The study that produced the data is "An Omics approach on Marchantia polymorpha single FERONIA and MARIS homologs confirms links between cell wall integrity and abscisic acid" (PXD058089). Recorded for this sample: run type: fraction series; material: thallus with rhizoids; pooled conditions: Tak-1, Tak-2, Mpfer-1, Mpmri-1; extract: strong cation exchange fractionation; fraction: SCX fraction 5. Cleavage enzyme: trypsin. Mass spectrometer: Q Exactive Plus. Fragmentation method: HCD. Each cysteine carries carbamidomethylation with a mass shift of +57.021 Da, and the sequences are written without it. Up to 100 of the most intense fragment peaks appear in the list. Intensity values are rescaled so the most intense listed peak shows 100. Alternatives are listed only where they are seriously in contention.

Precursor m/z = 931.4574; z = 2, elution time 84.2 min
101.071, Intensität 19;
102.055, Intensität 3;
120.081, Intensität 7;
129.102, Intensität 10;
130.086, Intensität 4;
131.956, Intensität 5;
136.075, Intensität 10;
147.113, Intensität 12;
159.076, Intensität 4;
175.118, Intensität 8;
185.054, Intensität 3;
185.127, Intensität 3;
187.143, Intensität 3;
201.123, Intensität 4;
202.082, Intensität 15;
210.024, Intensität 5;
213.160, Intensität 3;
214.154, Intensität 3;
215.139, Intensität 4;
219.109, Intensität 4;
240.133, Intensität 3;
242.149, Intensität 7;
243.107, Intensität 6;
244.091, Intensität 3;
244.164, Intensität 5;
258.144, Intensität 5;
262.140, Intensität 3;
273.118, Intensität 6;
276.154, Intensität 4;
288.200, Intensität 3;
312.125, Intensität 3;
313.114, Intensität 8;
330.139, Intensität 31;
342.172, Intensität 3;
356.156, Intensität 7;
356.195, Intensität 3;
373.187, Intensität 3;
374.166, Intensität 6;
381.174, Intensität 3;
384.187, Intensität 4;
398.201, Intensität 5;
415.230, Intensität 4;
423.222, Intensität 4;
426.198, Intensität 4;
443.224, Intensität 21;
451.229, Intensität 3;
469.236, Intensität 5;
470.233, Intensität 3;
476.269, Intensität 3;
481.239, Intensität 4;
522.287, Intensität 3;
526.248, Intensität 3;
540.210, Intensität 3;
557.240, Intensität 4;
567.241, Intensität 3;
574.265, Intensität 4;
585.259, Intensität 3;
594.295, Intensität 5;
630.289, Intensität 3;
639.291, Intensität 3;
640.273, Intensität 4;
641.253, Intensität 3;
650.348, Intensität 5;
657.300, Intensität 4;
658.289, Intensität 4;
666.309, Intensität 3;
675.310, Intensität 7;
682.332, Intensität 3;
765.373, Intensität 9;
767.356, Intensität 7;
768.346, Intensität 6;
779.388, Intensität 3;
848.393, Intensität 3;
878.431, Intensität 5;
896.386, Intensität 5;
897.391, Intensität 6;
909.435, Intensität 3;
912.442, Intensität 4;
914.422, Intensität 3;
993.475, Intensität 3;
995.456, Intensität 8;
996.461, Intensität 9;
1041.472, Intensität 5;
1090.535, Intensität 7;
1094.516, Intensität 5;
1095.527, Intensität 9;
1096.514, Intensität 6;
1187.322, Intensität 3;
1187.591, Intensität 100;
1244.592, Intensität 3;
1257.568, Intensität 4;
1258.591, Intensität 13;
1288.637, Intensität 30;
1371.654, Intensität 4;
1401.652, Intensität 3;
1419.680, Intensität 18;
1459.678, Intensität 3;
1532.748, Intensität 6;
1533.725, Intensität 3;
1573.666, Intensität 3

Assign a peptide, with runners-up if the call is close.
{"SNQLMTPPDVEQVFEK": "high, 99%"}

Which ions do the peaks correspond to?
* 101.071 = imm(Q)
* 102.055 = imm(E)
* 120.081 = imm(F)
* 129.102 = y1-H2O
* 130.086 = y1-NH3
* 147.113 = y1
* 185.054 = b2-NH3
* 202.082 = b2
* 214.154 = int QL-CO
* 242.149 = int QL
* 243.107 = int NQ
* 258.144 = y2-H2O
* 276.154 = y2
* 312.125 = b3-H2O
* 313.114 = b3-NH3
* 330.139 = b3
* 373.187 = int QLM
* 415.230 = a4
* 423.222 = y3
* 426.198 = b4-NH3
* 443.224 = b4
* 522.287 = y4
* 557.240 = b5-NH3
* 574.265 = b5
* 594.295 = y10++
* 650.348 = y5
* 657.300 = b6-H2O
* 658.289 = b6-NH3
* 666.309 = int PPDVEQ
* 675.310 = b6
* 779.388 = y6
* 993.475 = y8
* 1090.535 = y9
* 1187.591 = y10
* 1288.637 = y11
* 1401.652 = y12-H2O
* 1419.680 = y12
* 1532.748 = y13